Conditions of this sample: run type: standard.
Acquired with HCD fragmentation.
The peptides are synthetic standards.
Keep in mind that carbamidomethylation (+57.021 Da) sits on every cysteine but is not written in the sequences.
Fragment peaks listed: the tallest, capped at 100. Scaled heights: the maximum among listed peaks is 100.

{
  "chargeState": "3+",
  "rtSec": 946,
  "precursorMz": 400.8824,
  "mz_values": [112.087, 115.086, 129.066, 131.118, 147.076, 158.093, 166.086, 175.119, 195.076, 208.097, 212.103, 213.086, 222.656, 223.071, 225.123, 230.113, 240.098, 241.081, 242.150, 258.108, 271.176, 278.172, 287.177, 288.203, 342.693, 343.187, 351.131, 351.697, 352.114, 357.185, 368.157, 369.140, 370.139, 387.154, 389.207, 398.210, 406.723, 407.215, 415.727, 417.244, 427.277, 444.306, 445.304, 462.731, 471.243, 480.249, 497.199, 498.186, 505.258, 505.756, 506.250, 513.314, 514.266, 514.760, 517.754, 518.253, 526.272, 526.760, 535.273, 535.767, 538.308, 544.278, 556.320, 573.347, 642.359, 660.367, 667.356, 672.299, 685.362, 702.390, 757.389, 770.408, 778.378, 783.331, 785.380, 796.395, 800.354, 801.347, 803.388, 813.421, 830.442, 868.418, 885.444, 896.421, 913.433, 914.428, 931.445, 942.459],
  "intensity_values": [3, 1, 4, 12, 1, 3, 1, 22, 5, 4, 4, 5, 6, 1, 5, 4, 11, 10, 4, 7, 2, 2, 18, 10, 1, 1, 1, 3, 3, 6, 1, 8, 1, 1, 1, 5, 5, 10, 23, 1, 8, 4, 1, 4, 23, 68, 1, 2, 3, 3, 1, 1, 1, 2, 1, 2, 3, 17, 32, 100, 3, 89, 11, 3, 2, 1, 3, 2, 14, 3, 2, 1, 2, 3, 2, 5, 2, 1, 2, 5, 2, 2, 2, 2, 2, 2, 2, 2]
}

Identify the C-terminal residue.
The residue is arginine (R).

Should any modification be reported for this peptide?
None to report.

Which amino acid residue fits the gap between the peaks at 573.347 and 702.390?
The interval measures 129.043 and matches glutamate (E), residue mass 129.043.

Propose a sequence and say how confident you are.
IQEQEERLR
Probability correct: 99%

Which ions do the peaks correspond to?
ion	m/z
immonium R-NH3	112.087
y1-NH3	158.093
y1	175.119
y3 2+	222.656
b2-NH3	225.123
internal QE-CO	230.113
internal QE-H2O	240.098
b2	242.150
internal QE	258.108
y2-NH3	271.176
y4-H2O 2+	278.172
y4 2+	287.177
y2	288.203
y5-H2O 2+	342.693
y5-NH3 2+	343.187
y5 2+	351.697
internal EQE-H2O	369.140
internal EQE	387.154
y6-H2O 2+	406.723
y6-NH3 2+	407.215
y6 2+	415.727
y3-NH3	427.277
y3	444.306
y7-H2O 2+	471.243
y7 2+	480.249
y8-H2O 2+	535.273
y8-NH3 2+	535.767
y8 2+	544.278
y4-NH3	556.320
y4	573.347
y5-NH3	685.362
y5	702.390
y6-NH3	813.421
y6	830.442
a7	885.444
b7	913.433
y7-NH3	942.459

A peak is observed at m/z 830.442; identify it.
The m/z 830.442 peak is y6, meaning the last 6 residues (QEERLR), charge 1+.

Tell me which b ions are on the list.
b2 and b7.